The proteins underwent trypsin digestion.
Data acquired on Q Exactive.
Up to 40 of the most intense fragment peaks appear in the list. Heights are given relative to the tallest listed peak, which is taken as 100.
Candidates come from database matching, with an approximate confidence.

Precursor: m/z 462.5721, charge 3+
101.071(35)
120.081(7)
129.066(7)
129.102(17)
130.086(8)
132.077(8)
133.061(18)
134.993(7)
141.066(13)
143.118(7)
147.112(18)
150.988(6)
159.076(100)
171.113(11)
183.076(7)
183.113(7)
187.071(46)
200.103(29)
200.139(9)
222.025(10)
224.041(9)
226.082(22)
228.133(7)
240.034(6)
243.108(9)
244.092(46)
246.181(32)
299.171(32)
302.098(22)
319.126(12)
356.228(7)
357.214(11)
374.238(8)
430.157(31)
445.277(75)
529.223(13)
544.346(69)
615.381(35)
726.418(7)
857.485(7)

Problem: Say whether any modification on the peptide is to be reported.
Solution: None to report.

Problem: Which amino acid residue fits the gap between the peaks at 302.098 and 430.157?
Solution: The spacing comes out at 128.059. That corresponds to glutamine (Q), residue mass 128.059.

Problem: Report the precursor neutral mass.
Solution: 1384.694 Da, where the mass equals 3 times (m/z − 1.00728).

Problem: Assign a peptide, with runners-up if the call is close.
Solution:
  DADQVNQAVAQVK: high

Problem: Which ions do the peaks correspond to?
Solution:
159.076	a2
445.277	y4
544.346	y5
244.092	internal DQ
187.071	b2
101.071	imm Q
615.381	y6
246.181	y2
299.171	internal QAV
430.157	b4
200.103	internal QA
302.098	b3
147.112	y1
129.102	y1-H2O
529.223	b5
171.113	internal AV
357.214	y3-NH3
243.108	internal NQ
200.139	internal QV-CO
374.238	y3
130.086	y1-NH3
857.485	y8
228.133	internal QV
356.228	y3-H2O
726.418	y7-NH3
143.118	internal AV-CO

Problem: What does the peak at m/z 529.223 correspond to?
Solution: At m/z 529.223 the ion is b5, which denotes the first 5 residues (DADQV), charge 1+.